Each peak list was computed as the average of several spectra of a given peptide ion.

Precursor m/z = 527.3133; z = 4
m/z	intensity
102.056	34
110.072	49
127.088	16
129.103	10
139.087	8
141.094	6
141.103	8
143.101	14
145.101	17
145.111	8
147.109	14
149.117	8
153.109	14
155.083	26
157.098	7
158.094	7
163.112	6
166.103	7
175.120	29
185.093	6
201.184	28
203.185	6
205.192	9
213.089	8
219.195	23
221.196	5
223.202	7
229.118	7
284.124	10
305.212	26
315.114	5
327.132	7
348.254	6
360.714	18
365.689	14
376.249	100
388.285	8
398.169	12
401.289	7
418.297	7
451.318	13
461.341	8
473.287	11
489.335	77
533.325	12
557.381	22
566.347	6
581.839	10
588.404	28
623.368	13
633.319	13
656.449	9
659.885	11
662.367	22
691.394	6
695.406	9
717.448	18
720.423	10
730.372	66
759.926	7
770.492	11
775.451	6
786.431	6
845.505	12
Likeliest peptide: [+304.2054]-ALVEAGVK[+304.2054]PC[+57.0215]GLGAR [very high, 99%]
Elemental formula: C78[13C]14H160N26[15N]2O25S | Intensity explained: 51% | Backbone bonds with an ion: 11 of 14 | Protein's organism: Escherichia coli | Stretches of unproven order: G11-A14
Assigned peaks:
102.056	34	immonium E
110.072	49	unassigned
127.088	16	unassigned
129.103	10	GV-CO internal
139.087	8	unassigned
141.094	6	unassigned
141.103	8	unassigned
143.101	14	unassigned
145.101	17	unassigned
145.111	8	unassigned
147.109	14	unassigned
149.117	8	unassigned
153.109	14	unassigned
155.083	26	unassigned
157.098	7	GV internal
158.094	7	y1-NH3
163.112	6	unassigned
166.103	7	unassigned
175.120	29	y1
185.093	6	unassigned
201.184	28	unassigned
203.185	6	unassigned
205.192	9	unassigned
213.089	8	unassigned
219.195	23	unassigned
221.196	5	unassigned
223.202	7	unassigned
229.118	7	VE internal
284.124	10	unassigned
305.212	26	tag ion
315.114	5	PC[+57.0215]G internal
327.132	7	unassigned
348.254	6	a1
360.714	18	unassigned
365.689	14	y7(2+)
376.249	100	b1
388.285	8	unassigned
398.169	12	unassigned
401.289	7	unassigned
418.297	7	unassigned
451.318	13	unassigned
461.341	8	a2
473.287	11	y5
489.335	77	b2
533.325	12	unassigned
557.381	22	unassigned
566.347	6	unassigned
581.839	10	y8(2+)
588.404	28	b3
623.368	13	unassigned
633.319	13	y6
656.449	9	unassigned
659.885	11	y10(2+)
662.367	22	unassigned
691.394	6	unassigned
695.406	9	y11(2+)
717.448	18	b4
720.423	10	unassigned
730.372	66	y7
759.926	7	y12(2+)
770.492	11	unassigned
775.451	6	unassigned
786.431	6	unassigned
845.505	12	b6

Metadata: Sample from Escherichia coli. Peptide fragmentation: HCD.